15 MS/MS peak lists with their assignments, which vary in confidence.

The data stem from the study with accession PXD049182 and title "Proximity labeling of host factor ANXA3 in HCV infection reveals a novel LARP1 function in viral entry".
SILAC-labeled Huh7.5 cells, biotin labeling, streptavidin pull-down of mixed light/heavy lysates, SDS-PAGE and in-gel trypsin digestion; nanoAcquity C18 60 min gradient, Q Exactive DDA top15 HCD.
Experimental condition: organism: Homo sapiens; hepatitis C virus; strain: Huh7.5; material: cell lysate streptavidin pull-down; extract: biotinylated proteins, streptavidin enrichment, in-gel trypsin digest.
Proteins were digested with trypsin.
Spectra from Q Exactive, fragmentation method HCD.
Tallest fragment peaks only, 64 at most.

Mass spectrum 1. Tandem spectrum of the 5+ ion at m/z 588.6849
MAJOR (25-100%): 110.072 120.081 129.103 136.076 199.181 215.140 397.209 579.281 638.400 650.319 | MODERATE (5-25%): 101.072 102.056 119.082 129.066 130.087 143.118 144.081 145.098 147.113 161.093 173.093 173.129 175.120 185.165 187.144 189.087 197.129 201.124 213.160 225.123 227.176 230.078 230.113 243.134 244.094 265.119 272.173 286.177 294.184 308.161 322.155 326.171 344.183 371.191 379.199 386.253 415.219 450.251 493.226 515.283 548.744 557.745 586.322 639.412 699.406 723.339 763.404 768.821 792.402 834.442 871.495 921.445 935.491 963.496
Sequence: LLTQHENIKNEIDNYEEDYQKM[Oxidation]R - 90%
Modifications: oxidation on M22 | Calculated mass: 2938.3767 Da | Backbone bonds with an ion: 7 of 22 | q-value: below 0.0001
Fragment annotation: 101.072 -> imm. Q, 102.056 -> imm. E, 110.072 -> imm. H, 136.076 -> imm. Y, 175.120 -> y1, 199.181 -> a2, 227.176 -> b2, 322.155 -> y2, 371.191 -> y5(2+), 386.253 -> y3-CH4SO, 450.251 -> y3, 493.226 -> y7(2+), 548.744 -> y8-H2O(2+), 557.745 -> y8(2+), 792.402 -> y6-CH4SO, 921.445 -> y7-CH4SO

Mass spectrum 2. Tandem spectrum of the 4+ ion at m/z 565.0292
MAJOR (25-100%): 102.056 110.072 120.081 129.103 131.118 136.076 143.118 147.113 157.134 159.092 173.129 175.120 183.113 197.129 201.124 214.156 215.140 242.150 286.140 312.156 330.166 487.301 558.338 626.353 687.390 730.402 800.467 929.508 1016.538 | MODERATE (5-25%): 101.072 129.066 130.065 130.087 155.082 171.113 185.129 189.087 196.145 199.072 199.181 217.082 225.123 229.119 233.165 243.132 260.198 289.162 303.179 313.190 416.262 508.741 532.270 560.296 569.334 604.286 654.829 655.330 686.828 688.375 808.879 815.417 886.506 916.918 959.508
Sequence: LQALDTGWNELHKM[Oxidation]WENR - 90%
Modifications: oxidation on M14 | Calculated mass: 2256.0746 Da | Backbone bonds with an ion: 7 of 17 | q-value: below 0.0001
Fragment annotation: 101.072 -> imm. Q, 102.056 -> imm. E, 110.072 -> imm. H, 159.092 -> imm. W, 175.120 -> y1, 214.156 -> a2, 225.123 -> b2-NH3, 242.150 -> b2, 289.162 -> y2, 313.190 -> b3, 508.741 -> y7(2+), 604.286 -> y4, 654.829 -> y10-CH4SO(2+), 655.330 -> y10-CH4SO(2+) iso1, 686.828 -> y10(2+), 815.417 -> y6-CH4SO

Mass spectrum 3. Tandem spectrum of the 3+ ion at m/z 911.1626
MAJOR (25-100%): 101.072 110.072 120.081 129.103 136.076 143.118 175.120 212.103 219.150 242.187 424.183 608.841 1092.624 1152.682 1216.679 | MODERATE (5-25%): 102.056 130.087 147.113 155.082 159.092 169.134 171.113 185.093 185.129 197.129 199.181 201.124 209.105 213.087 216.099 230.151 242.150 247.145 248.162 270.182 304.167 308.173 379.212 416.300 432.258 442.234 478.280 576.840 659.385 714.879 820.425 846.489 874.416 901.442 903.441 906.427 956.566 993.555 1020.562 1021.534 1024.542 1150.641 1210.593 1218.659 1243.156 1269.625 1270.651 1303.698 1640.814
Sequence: VFGPTIVAHAVPNPDPVTM[Oxidation]LQDIKR - 90%
Modifications: oxidation on M19 | Calculated mass: 2730.4527 Da | Backbone bonds with an ion: 10 of 24 | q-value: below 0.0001
Fragment annotation: 101.072 -> imm. Q, 110.072 -> imm. H, 120.081 -> imm. F, 143.118 -> VA-CO internal, 155.082 -> GP internal, 169.134 -> VP-CO internal, 171.113 -> VA internal, 175.120 -> y1, 185.093 -> PD-CO internal, 197.129 -> VP internal, 201.124 -> VT internal, 209.105 -> AH internal, 212.103 -> PN internal, 213.087 -> PD internal, 219.150 -> a2, 242.150 -> LQ internal, 242.187 -> IK internal, 247.145 -> b2, 304.167 -> b3, 308.173 -> VAH internal, 379.212 -> VAHA internal, 416.300 -> y3, 424.183 -> PNPD internal, 576.840 -> y10-CH4SO(2+), 608.841 -> y10(2+), 659.385 -> y5, 714.879 -> y12(2+), 820.425 -> y14(2+), 993.555 -> b10, 1020.562 -> y8, 1092.624 -> b11, 1152.682 -> y10-CH4SO, 1216.679 -> y10, 1243.156 -> y23(2+)

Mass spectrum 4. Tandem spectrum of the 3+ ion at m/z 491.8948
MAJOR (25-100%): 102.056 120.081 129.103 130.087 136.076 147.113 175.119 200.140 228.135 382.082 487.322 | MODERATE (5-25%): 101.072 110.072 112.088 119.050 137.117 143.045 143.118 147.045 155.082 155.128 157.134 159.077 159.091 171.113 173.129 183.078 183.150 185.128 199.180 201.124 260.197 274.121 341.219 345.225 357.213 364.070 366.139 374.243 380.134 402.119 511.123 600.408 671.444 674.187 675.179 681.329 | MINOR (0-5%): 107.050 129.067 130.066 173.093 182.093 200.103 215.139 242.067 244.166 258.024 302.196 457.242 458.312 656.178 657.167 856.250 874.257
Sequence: unassigned

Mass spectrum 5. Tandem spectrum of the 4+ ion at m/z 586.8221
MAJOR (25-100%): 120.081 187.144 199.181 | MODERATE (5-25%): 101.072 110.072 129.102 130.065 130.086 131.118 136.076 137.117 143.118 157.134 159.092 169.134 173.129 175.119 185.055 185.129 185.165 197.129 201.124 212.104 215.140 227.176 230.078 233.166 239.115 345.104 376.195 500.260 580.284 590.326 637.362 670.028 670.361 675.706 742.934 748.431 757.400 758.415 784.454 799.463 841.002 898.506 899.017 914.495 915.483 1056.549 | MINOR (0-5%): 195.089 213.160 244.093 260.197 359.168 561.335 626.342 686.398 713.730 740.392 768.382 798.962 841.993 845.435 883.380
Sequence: unassigned

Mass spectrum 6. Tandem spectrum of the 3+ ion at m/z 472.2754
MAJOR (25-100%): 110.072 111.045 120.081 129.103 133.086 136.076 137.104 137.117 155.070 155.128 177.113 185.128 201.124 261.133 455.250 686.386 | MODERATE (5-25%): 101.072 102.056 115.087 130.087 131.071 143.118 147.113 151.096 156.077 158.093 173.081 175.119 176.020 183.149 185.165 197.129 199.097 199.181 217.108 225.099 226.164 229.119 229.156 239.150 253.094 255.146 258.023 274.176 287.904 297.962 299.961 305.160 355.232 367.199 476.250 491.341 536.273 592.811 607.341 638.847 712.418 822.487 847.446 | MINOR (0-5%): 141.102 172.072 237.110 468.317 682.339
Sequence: unassigned

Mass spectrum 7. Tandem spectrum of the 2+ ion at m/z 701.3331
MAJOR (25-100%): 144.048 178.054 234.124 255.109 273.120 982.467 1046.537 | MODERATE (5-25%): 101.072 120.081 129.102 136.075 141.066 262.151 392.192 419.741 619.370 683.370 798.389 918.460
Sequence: not identified

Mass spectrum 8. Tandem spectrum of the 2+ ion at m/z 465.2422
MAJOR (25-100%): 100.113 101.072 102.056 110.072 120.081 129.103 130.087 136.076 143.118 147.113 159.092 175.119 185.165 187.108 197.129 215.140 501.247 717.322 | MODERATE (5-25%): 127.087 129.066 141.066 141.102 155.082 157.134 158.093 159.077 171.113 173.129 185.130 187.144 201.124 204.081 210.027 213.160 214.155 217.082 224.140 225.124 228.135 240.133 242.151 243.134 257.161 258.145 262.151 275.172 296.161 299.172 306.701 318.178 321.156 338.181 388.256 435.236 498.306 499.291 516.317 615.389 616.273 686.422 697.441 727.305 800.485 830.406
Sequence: VLTDYYR - 95%
Modifications: none | Calculated mass: 928.4654 Da | Backbone bonds with an ion: 6 of 6 | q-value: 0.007
Fragment annotation: 136.076 -> imm. Y, 158.093 -> y1-NH3, 175.119 -> y1, 185.165 -> a2, 213.160 -> b2, 321.156 -> y2-NH3, 338.181 -> y2, 501.247 -> y3, 616.273 -> y4, 717.322 -> y5, 830.406 -> y6

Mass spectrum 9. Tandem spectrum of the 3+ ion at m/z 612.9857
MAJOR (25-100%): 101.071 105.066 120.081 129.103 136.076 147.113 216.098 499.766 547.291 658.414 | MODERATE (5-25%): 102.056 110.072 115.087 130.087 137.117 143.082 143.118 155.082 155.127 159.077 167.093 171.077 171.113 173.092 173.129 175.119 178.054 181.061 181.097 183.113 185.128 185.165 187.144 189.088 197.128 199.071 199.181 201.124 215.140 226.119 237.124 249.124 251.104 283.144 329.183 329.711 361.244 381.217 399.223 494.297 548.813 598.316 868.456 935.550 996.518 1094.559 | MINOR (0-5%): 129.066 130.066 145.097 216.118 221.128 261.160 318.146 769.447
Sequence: unassigned

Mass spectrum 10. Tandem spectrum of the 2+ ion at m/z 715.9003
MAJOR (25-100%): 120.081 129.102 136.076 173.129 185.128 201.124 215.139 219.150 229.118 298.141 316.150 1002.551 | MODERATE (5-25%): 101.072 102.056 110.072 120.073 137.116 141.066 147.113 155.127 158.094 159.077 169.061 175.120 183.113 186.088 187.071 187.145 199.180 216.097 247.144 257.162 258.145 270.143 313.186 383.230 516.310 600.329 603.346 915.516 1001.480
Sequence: IDSLSAQLSQLQK - 95%
Modifications: none | Calculated mass: 1429.7777 Da | Backbone bonds with an ion: 7 of 12 | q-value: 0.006
Fragment annotation: 101.072 -> imm. Q, 129.102 -> y1-H2O, 147.113 -> y1, 201.124 -> a2, 229.118 -> b2, 257.162 -> y2-H2O, 258.145 -> y2-NH3, 298.141 -> b3-H2O, 313.186 -> AQL internal, 316.150 -> b3, 516.310 -> y4, 603.346 -> y5, 915.516 -> y8, 1002.551 -> y9

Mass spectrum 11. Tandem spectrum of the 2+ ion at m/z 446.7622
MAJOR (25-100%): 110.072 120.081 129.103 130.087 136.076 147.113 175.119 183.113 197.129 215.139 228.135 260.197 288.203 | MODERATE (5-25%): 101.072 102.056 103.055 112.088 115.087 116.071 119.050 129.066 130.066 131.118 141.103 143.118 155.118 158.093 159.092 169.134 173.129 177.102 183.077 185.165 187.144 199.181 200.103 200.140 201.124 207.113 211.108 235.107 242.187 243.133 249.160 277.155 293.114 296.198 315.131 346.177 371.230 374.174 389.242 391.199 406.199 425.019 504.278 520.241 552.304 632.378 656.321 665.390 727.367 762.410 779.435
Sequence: LNLYELK - 95%
Modifications: none | Calculated mass: 891.5066 Da | Backbone bonds with an ion: 6 of 6 | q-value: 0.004
Fragment annotation: 102.056 -> imm. E, 129.103 -> y1-H2O, 130.087 -> y1-NH3, 136.076 -> imm. Y, 147.113 -> y1, 200.140 -> a2, 211.108 -> b2-NH3, 228.135 -> b2, 242.187 -> y2-H2O, 260.197 -> y2, 371.230 -> y3-H2O, 389.242 -> y3, 391.199 -> NLY internal, 406.199 -> LYE internal, 504.278 -> b4, 520.241 -> NLYE internal, 552.304 -> y4, 665.390 -> y5, 762.410 -> y6-NH3, 779.435 -> y6

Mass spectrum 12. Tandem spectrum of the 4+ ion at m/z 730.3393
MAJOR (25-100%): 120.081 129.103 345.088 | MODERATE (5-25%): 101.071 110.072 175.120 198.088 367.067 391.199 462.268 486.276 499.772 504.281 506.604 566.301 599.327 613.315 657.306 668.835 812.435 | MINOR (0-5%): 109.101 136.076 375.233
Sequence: unknown

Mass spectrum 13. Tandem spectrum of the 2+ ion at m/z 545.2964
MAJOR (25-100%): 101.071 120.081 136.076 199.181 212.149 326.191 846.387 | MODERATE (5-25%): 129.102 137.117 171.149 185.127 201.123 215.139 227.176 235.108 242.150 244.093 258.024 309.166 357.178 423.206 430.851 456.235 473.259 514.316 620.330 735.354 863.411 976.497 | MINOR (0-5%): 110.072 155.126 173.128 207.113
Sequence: not identified

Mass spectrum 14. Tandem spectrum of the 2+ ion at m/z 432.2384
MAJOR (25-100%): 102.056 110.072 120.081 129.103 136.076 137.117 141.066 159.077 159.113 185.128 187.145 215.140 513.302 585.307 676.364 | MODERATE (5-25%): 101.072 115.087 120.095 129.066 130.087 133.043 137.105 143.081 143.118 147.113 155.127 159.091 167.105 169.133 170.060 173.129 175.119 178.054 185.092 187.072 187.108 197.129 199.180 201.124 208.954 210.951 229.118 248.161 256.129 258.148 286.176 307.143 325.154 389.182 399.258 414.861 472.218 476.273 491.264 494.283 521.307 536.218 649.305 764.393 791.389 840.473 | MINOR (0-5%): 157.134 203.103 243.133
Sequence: unassigned

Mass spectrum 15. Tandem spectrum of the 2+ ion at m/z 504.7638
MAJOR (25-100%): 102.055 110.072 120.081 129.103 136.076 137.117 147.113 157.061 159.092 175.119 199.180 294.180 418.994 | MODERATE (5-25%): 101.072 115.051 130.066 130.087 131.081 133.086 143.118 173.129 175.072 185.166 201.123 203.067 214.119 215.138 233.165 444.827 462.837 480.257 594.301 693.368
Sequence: SDLVNWFK - 95%
Modifications: none | Calculated mass: 1007.5076 Da | Backbone bonds with an ion: 6 of 7 | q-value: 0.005
Fragment annotation: 120.081 -> imm. F, 129.103 -> y1-H2O, 130.087 -> y1-NH3, 147.113 -> y1, 159.092 -> imm. W, 175.072 -> a2, 203.067 -> b2, 294.180 -> y2, 480.257 -> y3, 594.301 -> y4, 693.368 -> y5